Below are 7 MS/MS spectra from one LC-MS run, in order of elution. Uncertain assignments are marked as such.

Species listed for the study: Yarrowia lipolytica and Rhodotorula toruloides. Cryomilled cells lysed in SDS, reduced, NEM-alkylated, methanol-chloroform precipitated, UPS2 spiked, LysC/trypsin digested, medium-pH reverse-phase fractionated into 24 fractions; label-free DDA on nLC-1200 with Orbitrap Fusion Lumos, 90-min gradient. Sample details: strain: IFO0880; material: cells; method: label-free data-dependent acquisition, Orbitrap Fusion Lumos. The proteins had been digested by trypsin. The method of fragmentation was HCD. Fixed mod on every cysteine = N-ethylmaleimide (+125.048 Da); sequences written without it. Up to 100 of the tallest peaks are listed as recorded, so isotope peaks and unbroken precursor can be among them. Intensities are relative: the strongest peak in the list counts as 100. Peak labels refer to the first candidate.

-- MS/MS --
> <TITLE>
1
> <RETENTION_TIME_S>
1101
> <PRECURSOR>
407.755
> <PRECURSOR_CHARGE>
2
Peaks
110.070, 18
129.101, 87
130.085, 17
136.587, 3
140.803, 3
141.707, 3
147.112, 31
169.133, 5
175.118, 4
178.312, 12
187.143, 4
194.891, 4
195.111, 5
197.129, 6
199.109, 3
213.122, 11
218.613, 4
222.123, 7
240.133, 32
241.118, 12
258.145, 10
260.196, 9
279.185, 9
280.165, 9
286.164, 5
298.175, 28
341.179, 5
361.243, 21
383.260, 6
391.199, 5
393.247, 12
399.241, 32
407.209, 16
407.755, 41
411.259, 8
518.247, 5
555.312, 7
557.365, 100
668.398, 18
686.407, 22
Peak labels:
ion	m/z
y1	147.11
y2	260.20
y3	361.24
y5	557.37
y5++	279.19
y6	686.41
b2	258.15
b5	555.31
b6	668.40
y1-H2O	129.10
y1-NH3	130.09
b2-H2O	240.13
b2-NH3	241.12
precursor-NH3++	399.24
precursor++	407.76
internal PV-CO	169.13
internal PV	197.13
internal PVT-H2O	280.17
internal PVT	298.18
internal PVTI	411.26
Call: KEPVTIK
Est. probability: 0.85
Bond coverage: 5 of 6

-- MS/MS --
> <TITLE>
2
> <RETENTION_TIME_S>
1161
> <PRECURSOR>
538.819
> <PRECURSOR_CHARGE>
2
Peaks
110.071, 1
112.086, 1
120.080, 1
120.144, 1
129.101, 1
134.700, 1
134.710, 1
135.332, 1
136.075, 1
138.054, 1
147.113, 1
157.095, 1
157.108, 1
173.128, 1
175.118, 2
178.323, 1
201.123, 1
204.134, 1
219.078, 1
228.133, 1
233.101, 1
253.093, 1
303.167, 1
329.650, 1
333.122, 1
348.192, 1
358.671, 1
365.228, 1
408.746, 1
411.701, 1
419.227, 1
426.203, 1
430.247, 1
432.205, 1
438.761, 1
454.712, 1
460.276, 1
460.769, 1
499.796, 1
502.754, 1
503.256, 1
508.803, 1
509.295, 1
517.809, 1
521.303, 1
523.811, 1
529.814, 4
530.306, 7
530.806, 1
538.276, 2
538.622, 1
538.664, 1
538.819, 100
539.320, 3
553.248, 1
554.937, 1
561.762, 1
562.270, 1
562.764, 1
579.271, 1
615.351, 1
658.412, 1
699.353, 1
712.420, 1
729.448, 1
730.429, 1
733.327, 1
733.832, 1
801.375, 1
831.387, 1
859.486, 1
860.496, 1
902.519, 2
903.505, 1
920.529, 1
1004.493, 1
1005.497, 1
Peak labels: none made
Call: unknown

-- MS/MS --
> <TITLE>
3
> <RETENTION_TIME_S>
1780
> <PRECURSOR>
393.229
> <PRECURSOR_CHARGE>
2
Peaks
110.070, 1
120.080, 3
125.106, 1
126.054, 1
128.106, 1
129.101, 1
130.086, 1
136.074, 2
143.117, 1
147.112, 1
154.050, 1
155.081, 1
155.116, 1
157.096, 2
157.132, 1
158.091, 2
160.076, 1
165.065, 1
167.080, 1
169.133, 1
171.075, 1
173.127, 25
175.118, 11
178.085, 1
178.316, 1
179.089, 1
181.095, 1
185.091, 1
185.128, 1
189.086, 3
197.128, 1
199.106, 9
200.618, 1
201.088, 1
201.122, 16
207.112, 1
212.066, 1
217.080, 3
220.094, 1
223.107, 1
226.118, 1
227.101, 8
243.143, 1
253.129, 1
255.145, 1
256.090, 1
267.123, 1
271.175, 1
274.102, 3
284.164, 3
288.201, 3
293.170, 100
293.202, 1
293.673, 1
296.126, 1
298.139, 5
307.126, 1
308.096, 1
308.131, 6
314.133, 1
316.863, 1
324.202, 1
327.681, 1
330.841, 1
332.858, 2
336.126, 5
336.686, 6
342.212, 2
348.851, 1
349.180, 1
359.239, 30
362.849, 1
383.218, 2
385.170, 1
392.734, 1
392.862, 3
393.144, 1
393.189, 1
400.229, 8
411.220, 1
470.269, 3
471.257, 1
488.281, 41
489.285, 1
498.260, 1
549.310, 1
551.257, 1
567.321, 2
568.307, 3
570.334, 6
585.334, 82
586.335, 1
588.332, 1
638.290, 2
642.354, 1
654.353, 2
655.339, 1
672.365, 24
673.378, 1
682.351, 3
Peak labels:
ion	m/z
y1	175.12
y2	288.20
y3	359.24
y4	488.28
y5	585.33
y5++	293.17
y6	672.37
y6++	336.69
b2	201.12
y1-NH3	158.09
y2-NH3	271.18
y3-NH3	342.21
y4-H2O	470.27
y4-NH3	471.26
y5-H2O	567.32
y5-NH3	568.31
y5-H2O++	284.16
y6-H2O	654.35
y6-NH3	655.34
y6-H2O++	327.68
a2	173.13
internal SP-CO	157.10
internal AI-CO	157.13
internal SP-H2O	167.08
internal SP	185.09
internal AI	185.13
internal PE-CO	199.11
internal EA	201.09
internal PE	227.10
internal PEA	298.14
internal SPE	314.13
internal SPEA	385.17
internal PEAI	411.22
y5++ M+1	293.67
y4 M+1	489.29
y5 M+1	586.34
Call: ISPEAIR
Est. probability: 0.95
Bond coverage: 6 of 6

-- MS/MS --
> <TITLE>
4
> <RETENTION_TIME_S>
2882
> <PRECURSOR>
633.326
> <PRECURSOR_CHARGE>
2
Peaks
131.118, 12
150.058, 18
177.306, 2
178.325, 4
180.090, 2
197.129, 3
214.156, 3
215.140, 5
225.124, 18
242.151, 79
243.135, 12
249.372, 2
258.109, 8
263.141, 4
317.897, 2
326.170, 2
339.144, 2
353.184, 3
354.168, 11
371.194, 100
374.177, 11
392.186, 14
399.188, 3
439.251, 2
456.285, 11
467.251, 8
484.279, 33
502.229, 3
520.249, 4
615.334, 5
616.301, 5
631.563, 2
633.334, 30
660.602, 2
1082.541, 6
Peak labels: none made
Call: no confident match

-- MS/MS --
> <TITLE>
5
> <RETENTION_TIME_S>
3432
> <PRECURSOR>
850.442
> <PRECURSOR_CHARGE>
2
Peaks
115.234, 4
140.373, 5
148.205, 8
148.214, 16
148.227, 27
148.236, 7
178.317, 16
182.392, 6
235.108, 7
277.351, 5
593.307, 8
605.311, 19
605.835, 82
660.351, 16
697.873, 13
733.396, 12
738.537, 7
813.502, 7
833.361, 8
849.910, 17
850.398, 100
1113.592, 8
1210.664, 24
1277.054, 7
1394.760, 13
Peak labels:
ion	m/z
y6	660.35
y11	1113.59
y12	1210.66
y12++	605.84
y14	1394.76
y14++	697.87
y15++	733.40
b2	235.11
Call: YAAPSPPTAALPAPGYR
Est. probability: 0.90
Bond coverage: 5 of 16
Protein: PIN domain-containing protein (FGENESH: predicted gene_3.568, A0A0K3CGD3)

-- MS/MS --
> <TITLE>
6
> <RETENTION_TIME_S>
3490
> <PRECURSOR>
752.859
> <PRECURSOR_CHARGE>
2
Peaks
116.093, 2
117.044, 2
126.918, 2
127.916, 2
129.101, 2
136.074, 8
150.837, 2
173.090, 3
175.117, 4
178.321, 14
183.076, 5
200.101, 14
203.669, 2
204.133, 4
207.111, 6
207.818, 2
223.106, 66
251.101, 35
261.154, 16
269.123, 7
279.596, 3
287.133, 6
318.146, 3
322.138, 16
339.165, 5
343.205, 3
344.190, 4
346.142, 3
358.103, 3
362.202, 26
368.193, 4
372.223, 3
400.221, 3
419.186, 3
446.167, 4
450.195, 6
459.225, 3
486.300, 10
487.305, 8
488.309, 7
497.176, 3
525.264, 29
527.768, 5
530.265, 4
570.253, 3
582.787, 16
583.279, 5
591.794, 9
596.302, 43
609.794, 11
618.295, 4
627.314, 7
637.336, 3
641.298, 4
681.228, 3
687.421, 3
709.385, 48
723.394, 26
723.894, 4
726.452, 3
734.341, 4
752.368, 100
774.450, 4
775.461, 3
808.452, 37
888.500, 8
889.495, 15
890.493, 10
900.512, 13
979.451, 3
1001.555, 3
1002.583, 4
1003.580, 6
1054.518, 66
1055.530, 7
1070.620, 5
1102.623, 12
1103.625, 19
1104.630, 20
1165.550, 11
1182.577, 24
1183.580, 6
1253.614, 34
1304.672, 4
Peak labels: none made
Call: not identified

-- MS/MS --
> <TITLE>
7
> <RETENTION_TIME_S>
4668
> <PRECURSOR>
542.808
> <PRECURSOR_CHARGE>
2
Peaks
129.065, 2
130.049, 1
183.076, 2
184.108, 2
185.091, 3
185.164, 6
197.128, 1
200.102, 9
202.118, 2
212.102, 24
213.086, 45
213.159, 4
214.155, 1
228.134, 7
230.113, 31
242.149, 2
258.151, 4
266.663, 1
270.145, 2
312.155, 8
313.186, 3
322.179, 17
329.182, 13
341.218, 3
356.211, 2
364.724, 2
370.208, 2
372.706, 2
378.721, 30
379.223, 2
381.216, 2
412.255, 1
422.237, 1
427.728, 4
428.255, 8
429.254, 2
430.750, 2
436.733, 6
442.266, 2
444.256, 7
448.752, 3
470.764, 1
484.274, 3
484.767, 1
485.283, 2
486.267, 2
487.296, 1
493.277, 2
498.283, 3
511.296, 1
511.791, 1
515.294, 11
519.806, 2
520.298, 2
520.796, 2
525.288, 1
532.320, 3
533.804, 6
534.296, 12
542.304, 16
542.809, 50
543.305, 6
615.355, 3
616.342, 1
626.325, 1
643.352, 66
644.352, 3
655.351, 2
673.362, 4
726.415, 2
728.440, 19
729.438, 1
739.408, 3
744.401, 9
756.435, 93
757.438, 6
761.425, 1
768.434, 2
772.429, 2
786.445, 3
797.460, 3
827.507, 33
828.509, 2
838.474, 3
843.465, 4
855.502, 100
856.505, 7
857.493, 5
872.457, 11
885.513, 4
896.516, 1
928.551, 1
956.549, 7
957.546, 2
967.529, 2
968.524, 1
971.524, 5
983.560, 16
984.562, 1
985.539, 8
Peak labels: none made
Call: no reliable match